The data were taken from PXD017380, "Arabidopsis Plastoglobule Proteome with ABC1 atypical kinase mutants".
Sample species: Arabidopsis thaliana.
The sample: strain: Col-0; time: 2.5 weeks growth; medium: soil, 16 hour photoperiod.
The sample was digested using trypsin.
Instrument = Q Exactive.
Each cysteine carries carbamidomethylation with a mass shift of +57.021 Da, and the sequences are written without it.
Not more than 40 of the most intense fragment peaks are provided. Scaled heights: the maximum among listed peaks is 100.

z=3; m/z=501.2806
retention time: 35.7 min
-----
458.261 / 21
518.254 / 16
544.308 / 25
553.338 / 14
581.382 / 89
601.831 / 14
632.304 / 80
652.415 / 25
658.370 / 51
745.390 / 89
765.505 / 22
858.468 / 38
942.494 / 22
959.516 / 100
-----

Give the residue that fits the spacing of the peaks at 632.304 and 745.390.
The difference is 113.086, which corresponds to leucine or isoleucine (L/I), residue mass 113.084.

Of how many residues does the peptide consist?
A total of 13 residues.

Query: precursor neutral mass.
Take the m/z, subtract 1.00728, multiply what remains by 3, and you get 1500.820 Da.

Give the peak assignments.
458.261	int. LDKT
518.254	y4
544.308	y9^2
601.831	y10^2
632.304	y5
658.370	y11^2
745.390	y6
858.468	y7
942.494	y8-NH3
959.516	y8

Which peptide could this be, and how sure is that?
  SVLDKTIINLDDR (confident)

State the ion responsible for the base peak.
mz=959.516; ion=y8; description=the last 8 residues (TIINLDDR), charge 1+